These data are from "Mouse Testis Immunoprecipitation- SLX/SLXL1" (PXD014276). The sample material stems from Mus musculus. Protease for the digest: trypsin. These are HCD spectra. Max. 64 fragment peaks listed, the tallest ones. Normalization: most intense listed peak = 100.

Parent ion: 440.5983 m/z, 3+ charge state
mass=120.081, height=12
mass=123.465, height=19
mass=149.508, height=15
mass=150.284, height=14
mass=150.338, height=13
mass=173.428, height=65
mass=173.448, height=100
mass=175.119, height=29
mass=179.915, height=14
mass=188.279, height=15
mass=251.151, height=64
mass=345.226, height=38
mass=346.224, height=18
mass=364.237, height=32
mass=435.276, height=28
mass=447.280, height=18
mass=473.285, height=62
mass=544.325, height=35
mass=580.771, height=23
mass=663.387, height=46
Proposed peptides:
* LHLALDIAQGLR - almost certain
Calculated monoisotopic mass: 1318.7721 Da | Matched intensity: 53% | Bonds covered: 8 of 11 | From protein: Dual specificity testis-specific protein kinase 1 (Tesk1, O70146) | Measured neutral mass: 1318.773 Da | Order not fixed by the main ion series: L1-H2, L5-D6, G10-L11
Peak labels:
  175.12 y1
  251.15 b2
  345.23 y3
  346.22 b3-H2O
  364.24 b3
  435.28 b4
  473.29 y4
  544.33 y5
  663.39 b6